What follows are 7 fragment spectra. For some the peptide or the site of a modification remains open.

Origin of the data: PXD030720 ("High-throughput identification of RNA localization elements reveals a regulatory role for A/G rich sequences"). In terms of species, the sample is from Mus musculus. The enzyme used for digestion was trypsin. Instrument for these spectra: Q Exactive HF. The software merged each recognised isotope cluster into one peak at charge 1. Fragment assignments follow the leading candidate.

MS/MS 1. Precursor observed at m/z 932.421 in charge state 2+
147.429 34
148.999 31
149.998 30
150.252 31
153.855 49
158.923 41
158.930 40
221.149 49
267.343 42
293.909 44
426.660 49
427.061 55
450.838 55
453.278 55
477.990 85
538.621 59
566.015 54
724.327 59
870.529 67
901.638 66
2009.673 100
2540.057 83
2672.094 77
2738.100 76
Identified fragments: nothing assigned
Possible peptides: no reliable match

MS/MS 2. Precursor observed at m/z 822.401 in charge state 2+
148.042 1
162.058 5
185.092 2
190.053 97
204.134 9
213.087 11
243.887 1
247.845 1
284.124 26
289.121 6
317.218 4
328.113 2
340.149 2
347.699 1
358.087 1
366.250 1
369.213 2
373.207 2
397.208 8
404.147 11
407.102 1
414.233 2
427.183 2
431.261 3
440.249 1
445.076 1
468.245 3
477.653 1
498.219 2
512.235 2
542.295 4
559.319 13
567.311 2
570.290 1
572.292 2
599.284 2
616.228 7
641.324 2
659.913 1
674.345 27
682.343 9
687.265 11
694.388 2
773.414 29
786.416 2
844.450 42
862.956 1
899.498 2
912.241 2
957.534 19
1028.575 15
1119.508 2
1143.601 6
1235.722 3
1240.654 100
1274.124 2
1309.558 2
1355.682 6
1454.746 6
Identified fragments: nothing assigned
Possible peptides: unknown

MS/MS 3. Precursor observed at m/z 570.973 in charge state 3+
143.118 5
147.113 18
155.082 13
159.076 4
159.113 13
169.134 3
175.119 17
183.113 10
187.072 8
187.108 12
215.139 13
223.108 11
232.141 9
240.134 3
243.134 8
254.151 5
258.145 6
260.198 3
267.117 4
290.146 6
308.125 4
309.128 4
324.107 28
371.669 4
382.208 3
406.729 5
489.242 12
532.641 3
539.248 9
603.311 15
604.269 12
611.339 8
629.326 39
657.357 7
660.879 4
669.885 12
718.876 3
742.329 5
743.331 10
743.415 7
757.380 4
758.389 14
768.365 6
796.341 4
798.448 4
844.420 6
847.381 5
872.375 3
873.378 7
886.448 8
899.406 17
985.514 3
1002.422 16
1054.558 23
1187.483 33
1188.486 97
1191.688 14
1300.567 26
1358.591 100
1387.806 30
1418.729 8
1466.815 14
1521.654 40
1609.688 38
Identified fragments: nothing assigned
Possible peptides: no reliable match

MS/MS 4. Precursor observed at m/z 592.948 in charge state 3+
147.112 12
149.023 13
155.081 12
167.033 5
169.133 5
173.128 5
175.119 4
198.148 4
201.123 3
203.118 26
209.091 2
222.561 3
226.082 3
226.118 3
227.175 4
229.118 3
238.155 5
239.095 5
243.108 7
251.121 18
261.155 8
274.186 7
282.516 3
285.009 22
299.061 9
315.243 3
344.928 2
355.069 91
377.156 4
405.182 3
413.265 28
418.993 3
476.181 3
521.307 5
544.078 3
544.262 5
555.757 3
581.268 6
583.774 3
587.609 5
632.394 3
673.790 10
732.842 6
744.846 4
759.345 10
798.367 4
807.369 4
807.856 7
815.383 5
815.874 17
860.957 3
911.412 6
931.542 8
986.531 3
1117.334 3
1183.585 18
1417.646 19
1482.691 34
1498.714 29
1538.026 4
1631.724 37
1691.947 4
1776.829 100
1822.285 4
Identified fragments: nothing assigned
Possible peptides: no reliable match

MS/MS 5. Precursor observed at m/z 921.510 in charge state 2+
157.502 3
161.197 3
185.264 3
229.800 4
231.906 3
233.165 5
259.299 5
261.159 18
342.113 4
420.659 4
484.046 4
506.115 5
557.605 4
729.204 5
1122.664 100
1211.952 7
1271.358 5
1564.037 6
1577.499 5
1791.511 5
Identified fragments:
ion	m/z
y12	1122.664
b2	261.159
a2	233.165
Possible peptides:
* LFVSEGSPGSLPVLAAAAR - 60%
* none of these - 40%

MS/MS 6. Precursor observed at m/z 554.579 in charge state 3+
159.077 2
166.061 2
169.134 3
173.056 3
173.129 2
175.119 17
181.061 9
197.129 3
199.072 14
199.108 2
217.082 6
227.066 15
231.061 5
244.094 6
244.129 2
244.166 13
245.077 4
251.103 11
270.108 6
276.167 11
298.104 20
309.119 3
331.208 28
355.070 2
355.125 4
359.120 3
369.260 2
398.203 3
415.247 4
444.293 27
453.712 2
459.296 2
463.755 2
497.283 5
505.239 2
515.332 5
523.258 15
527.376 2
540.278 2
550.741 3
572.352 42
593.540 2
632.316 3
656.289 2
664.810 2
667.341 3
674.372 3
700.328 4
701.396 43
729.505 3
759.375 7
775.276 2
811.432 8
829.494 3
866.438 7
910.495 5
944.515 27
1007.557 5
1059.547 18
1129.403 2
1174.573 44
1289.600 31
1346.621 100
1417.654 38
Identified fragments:
ion	m/z
y13	1346.621
y11	1174.573
y7	701.396
y6	572.352
y14	1417.654
y12	1289.600
y3	331.208
y9	944.515
y4	444.293
b3-H2O	298.104
y10	1059.547
y1	175.119
b2-H2O	227.066
a2	217.082
int(DAG)	244.094
int(DD)	231.061
y5	515.332
y8²⁺	415.247
y14-H2O²⁺	700.328
b2	245.077
b4-H2O	355.125
int(DAGD)	359.120
int(GD)	173.056
y8	829.494
b11-H2O	1129.403
y9-H2O²⁺	463.755
y13-H2O²⁺	664.810
int(DK)	244.129
Possible peptides:
* EDAGDDDDKEGAIGVR - 99%

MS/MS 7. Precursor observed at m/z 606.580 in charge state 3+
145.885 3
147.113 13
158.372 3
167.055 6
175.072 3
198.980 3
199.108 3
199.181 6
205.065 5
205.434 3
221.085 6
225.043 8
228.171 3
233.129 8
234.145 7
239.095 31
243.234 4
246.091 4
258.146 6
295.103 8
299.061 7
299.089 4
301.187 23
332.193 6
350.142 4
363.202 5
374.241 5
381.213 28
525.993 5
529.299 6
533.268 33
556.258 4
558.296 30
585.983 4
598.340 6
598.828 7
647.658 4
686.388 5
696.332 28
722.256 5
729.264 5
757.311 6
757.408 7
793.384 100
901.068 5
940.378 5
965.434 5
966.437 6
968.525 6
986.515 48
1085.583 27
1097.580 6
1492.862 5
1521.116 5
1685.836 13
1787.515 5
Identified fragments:
ion	m/z
y8	793.384
y6	533.268
y7	696.332
y1	147.113
y3	332.193
y2-NH3	258.146
y10 M+1	966.437
b8	722.256
y10	965.434
b3	246.091
Possible peptides:
* MGGGGTM(+15.99)NMGDPYGSGGQK - 50%
* M(+15.99)GGGGTMNMGDPYGSGGQK - 30%
* MGGGGTMNM(+15.99)GDPYGSGGQK - 10%
Positional isomers that this scan does not fully resolve.